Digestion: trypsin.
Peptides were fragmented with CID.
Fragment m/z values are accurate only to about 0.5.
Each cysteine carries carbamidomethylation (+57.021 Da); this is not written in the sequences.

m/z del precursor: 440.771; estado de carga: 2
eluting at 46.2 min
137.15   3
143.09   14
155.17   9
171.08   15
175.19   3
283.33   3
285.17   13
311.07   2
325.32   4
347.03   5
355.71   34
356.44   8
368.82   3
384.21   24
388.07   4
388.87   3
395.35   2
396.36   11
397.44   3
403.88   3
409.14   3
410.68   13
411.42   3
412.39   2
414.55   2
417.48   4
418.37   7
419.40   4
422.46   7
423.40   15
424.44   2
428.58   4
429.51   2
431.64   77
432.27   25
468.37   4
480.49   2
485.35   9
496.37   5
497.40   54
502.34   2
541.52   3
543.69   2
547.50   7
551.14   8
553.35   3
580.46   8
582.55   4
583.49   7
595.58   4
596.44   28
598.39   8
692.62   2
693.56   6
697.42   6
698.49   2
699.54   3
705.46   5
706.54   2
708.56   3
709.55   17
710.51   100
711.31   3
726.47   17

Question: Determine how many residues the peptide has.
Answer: A total of 8 residues.

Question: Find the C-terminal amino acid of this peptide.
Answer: That is lysine (K).

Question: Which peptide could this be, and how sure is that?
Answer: GLNVTIQK[Label:13C(6)15N(2)] - very high, 99%

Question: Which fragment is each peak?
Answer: 137.15: y1-H2O+; 143.09: a2+; 155.17: y1+; 171.08: b2+; 283.33: y2+; 285.17: b3+; 355.71: y6++; 384.21: b4+; 396.36: y3+; 397.44: y3+ M+1; 431.64: precursor-H2O++; 468.37: b5-NH3+; 485.35: b5+; 497.40: y4+; 580.46: b6-H2O+; 596.44: y5+; 598.39: b6+; 710.51: y6+; 711.31: y6+ M+1; 726.47: b7+

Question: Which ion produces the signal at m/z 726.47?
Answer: The ion b7+ gives the peak at m/z 726.47; it corresponds to the first 7 residues (GLNVTIQ), charge 1+.

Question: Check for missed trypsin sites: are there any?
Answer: Zero missed sites.

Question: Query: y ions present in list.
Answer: y1, y2, y3, y4, y5 and y6.

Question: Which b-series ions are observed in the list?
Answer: b2, b3, b4, b5, b6 and b7.